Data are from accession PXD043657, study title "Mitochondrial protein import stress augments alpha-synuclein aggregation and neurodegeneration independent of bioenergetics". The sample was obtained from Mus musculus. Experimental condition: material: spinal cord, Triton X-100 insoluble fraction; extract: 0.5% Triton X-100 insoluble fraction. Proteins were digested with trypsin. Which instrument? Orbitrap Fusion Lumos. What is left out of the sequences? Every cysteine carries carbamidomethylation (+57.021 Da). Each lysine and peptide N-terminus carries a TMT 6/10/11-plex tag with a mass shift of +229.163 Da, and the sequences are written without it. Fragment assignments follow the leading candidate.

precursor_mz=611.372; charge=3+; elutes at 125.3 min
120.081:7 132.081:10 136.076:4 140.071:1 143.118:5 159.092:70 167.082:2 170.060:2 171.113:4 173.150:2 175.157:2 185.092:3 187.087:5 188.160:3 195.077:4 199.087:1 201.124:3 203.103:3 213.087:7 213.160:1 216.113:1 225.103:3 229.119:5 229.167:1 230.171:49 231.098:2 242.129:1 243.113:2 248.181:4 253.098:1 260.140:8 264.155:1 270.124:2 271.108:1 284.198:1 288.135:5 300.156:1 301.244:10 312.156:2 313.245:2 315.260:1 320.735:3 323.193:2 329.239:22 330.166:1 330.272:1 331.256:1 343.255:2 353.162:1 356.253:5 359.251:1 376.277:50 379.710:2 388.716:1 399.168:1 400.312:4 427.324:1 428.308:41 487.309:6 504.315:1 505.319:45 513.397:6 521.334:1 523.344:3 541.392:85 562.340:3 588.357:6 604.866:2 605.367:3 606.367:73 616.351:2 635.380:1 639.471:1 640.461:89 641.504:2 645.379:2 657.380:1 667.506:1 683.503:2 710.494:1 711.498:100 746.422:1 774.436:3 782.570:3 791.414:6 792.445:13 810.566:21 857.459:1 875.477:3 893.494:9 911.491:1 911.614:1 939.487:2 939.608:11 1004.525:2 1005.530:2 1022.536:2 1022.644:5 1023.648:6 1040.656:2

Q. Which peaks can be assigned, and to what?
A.
- 711.498: b(5)
- 640.461: b(4)
- 541.392: b(3)
- 606.367: y(3)
- 159.092: imm(W)
- 376.277: y(1)
- 230.171: cleaved tag
- 505.319: y(2)
- 428.308: b(2)
- 329.239: b(1)
- 810.566: b(6)
- 792.445: y(4)
- 939.608: b(7)
- 301.244: a(1)
- 893.494: y(5)
- 260.140: internal-TW-CO
- 213.087: internal-ET-H2O
- 487.309: y(2)-H2O
- 588.357: y(3)-H2O
- 513.397: a(3)
- 1023.648: b(8)-H2O isotope
- 288.135: internal-TW
- 143.118: internal-VA-CO
- 1022.644: b(8)-H2O
- 229.119: internal-VE
- 171.113: internal-VA
- 400.312: a(2)
- 782.570: a(6)
- 774.436: y(4)-H2O
- 605.367: parent-H2O^3+
- 201.124: internal-VE-CO
- 875.477: y(5)-H2O
- 203.103: internal-ET-CO
- 1022.536: y(6)
- 1005.530: y(6)-H2O isotope
- 683.503: a(5)
- 1004.525: y(6)-H2O
- 270.124: internal-TW-H2O
- 1040.656: b(8)
- 312.156: internal-VET-H2O
- 231.098: internal-ET
- 284.198: internal-LVA
- 300.156: internal-AVE
- 330.166: internal-VET
- 911.614: a(7)
- 359.251: y(1)-NH3
- 213.160: internal-VL

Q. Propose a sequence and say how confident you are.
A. VVLVAVETWTEK
Reliability: 99%
Other contenders: -

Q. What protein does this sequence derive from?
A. Disintegrin and metalloproteinase domain-containing protein 23 (Adam23, Q9R1V7), residues 342 to 353.